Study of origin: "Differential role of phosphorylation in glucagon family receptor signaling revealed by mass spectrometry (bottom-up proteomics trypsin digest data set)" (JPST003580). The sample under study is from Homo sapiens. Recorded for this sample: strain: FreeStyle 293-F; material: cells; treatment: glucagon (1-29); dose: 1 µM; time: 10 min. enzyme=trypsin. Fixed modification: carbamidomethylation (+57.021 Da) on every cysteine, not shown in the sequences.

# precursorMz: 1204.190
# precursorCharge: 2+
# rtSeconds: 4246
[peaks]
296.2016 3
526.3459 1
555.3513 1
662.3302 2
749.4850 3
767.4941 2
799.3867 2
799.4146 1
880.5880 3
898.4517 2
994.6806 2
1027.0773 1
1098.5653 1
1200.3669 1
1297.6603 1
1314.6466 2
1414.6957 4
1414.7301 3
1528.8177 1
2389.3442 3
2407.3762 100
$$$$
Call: LLQTVLVLLTTNTVVHDEALSK [0.90]
Matched intensity: 87%
Protein: Protein MON2 homolog (MON2, Q7Z3U7)
Neutral mass: 2406.365 Da
Annotated peaks: b5+ = 555.3513 | y6+ = 662.3302 | b7-H2O+ = 749.4850 | b7+ = 767.4941 | y7+ = 799.3867 | b8+ = 880.5880 | y8+ = 898.4517 | y19++ = 1027.0773 | y10+ = 1098.5653 | y13+ = 1414.7301 | precursor+ = 2407.3762